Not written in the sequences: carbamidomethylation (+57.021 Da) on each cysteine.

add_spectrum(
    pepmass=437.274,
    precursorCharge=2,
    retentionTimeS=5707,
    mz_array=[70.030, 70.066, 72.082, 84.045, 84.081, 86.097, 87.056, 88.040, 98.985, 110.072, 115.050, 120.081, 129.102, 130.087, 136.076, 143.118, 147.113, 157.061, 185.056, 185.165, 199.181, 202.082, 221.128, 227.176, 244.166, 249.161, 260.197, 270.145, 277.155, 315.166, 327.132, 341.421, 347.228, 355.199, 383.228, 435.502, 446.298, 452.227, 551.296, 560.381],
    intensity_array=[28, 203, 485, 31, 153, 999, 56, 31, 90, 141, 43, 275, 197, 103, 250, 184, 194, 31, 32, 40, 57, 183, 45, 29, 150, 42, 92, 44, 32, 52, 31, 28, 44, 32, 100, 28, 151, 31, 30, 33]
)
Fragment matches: 86.10 -> Imm-L/I | 72.08 -> Imm-V | 129.10 -> y1-H2O | 147.11 -> y1 | 202.08 -> b2 | 84.08 -> Imm-K-NH3 | 446.30 -> y4 | 130.09 -> y1-NH3 | 260.20 -> y2 | 199.18 -> LI-CO internal | 87.06 -> Imm-N | 315.17 -> b3 | 347.23 -> y3 | 185.06 -> b2-NH3 | 227.18 -> LI internal
Assignment: SNLIVSLK (65%); or SNLLVSLK (35%)
Leucine and isoleucine cannot be told apart here.
Neutral mass: 872.533 Da

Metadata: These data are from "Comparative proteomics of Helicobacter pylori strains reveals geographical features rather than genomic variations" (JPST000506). Sample conditions: organism: Helicobacter pylori. enzyme=trypsin.